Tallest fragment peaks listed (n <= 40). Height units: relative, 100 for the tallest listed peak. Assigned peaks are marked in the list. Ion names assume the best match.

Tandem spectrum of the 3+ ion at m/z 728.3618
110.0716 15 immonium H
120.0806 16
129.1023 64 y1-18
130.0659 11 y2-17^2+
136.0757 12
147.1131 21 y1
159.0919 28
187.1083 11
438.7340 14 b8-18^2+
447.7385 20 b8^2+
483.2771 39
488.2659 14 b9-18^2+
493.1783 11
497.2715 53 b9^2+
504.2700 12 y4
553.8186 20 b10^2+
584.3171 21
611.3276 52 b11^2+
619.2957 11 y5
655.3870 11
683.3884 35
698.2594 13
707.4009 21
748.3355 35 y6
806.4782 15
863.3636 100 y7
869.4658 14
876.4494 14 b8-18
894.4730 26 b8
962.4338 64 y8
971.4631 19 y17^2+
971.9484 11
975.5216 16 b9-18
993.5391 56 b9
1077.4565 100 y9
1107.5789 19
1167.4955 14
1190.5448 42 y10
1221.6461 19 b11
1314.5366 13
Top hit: IKLEHDGTVLDVDEDDIEK
Probability: 0.99
PTMs: none
Formula: C93H151N23O37
Calculated mass: 2182.0641 Da
Error: -0.3 ppm
Intensity explained: 72%
Cleavages seen: 10 of 18
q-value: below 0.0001

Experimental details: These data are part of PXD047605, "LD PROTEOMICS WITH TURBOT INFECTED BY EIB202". The sample analysed here came from Scophthalmus maximus. The enzyme used for digestion was trypsin. Instrument: Q Exactive HF; fragmentation: HCD.